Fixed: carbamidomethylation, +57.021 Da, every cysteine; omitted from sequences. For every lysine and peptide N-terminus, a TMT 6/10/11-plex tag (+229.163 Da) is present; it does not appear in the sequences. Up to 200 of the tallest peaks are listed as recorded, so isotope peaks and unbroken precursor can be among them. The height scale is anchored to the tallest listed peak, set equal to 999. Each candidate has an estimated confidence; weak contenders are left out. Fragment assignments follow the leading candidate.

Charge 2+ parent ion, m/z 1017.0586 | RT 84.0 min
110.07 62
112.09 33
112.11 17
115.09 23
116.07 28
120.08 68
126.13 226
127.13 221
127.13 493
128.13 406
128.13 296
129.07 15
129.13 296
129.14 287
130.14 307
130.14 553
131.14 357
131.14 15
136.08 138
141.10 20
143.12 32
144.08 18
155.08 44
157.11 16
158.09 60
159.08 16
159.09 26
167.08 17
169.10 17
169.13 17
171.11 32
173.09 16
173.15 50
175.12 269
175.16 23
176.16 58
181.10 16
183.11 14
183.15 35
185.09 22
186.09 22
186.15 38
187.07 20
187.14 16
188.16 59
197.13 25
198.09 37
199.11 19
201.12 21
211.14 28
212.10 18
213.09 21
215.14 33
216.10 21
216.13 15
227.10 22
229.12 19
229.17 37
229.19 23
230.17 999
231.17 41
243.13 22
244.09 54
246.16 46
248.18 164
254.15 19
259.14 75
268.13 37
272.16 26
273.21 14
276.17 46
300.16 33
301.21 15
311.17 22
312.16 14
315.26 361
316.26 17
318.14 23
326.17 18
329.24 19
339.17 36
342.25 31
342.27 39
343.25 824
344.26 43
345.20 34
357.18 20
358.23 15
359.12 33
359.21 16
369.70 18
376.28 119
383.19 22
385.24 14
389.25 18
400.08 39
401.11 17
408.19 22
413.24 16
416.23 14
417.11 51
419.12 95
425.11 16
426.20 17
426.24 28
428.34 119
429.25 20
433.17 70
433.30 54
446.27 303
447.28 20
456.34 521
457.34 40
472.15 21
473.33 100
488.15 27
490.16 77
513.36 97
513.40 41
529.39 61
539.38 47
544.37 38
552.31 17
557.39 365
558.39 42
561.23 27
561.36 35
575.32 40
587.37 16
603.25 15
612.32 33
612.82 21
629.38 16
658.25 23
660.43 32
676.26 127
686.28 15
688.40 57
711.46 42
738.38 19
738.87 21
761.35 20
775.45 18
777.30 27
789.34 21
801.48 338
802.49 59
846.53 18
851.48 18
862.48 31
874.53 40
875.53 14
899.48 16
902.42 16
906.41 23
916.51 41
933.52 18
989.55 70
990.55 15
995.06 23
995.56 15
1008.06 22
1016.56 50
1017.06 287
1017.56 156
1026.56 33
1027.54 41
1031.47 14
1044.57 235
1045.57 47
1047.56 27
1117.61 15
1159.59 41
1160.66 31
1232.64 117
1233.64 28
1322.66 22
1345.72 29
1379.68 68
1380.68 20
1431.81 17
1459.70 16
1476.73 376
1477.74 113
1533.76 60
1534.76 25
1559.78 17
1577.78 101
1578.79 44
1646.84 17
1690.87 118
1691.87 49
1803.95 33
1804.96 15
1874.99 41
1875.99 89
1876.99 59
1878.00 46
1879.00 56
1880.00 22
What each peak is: y1 175.12; y2 276.17; y3 389.25; y4 446.27; y5 575.32; y6 688.40; y7 801.48; y8 916.51; y9 1044.57; y10 1159.59; y11 1322.66; y12 1379.68; y13 1476.73; y13++ 738.87; y14 1577.78; y15 1690.87; b1 343.25; b2 456.34; b3 557.39; b5 711.46; b6 874.53; b7 989.55; b8 1117.61; b9 1232.64; b10 1345.72; y1-H2O 157.11; y1-NH3 158.09; y2-NH3 259.14; y4-NH3 429.25; y8-NH3 899.48; y9-H2O 1026.56; y9-NH3 1027.54; y13-NH3 1459.70; y14-H2O 1559.78; b3-H2O 539.38; a1 315.26; a2 428.34; a3 529.39; a6 846.53; p-H2O++ 1008.06; p++ 1017.06; int GI-CO 143.12; int PG 155.08; int EG-CO 159.08; int GI 171.11; int TP-H2O 181.10; int EG 187.07; int IT-CO 187.14; int IT-H2O 197.13; int TP 199.11; int DI-CO 201.12; int IT 215.14; int DQ-CO 216.10; int DI 229.12; int LE 243.13; int DQ 244.09; int GIT-H2O 254.15; int GIT 272.16; int LEG 300.16; int PGY 318.14; int QDI 357.18; int DQD 359.12; int ILEG 413.24; int PGYD 433.17; int PGYDQ 561.23; int PGYDQD 676.26; R-NH3 immonium 112.09; Y immonium 136.08; whole tag 230.17; reporter ion 126.13; reporter ion 127.13; reporter ion 127.13; reporter ion 128.13; reporter ion 128.13; reporter ion 129.13; reporter ion 129.14; reporter ion 130.14; reporter ion 130.14; reporter ion 131.14; reporter ion 131.14; whole tag M+1 231.17; a1 M+1 316.26; b1 M+1 344.26; y4 M+1 447.28; b2 M+1 457.34; b3 M+1 558.39; y7 M+1 802.49; b6 M+1 875.53; b7 M+1 990.55; p++ M+1 1017.56; y9 M+1 1045.57; b9 M+1 1233.64; y12 M+1 1380.68; y13 M+1 1477.74; y14 M+1 1578.79; y15 M+1 1691.87
Top hit: LITPGYDQDILEGITR - almost certain
Mods: only the fixed ones | Chemical formula: C88[13C]4H150N21[15N]O29 | Monoisotopic mass: 2032.1044 Da | Precursor error: -0.8 ppm | Matched intensity: 77% | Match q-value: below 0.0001 | Protein match: Branched-chain-amino-acid aminotransferase (ilvE, Q31PG0) | Protein positions: 204-219 | Taxon: Synechococcus elongatus | Measured neutral mass: 2032.103 Da | Residues whose order the peaks leave open: none

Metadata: Sampled organism(s): Synechococcus elongatus PCC 7942 = FACHB-805. Experimental condition: strain: PCC 7942. Protease for the digest: trypsin. MS/MS acquired on Q Exactive HF.